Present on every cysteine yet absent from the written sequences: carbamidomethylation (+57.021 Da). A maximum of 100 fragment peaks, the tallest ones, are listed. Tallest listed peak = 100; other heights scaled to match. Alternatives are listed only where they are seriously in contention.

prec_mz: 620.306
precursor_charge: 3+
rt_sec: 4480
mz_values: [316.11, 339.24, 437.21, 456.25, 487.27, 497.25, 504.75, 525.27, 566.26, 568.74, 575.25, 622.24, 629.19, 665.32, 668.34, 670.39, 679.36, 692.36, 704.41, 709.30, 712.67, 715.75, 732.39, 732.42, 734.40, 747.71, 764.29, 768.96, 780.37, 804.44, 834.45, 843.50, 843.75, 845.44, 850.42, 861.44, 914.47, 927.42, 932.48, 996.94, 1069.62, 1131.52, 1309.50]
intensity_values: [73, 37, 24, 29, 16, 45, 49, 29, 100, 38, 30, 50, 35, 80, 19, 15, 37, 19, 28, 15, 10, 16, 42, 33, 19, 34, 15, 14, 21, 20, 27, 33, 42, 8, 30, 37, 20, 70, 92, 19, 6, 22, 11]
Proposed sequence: RVAEYLEAFDVERDF
ID confidence: 99%
Modified residues: none | Formula: C84H123N21O27 | Intensity explained: 39% | Backbone bonds with an ion: 8 of 14 | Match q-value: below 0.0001 | Species: Flavobacterium johnsoniae | Precursor neutral mass: 1857.896 Da
Explained peaks: 437.21 is y3, 456.25 is b4, 566.26 is y4, 665.32 is y5, 704.41 is a6, 732.39 is b6, 780.37 is y6, 861.44 is b7, 914.47 is b8-H2O, 927.42 is y7, 932.48 is b8

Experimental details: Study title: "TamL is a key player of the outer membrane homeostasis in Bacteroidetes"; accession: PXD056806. The sample comes from Flavobacterium johnsoniae. Sample conditions: medium: CYE medium. The protease used was trypsin. Run on timsTOF Pro.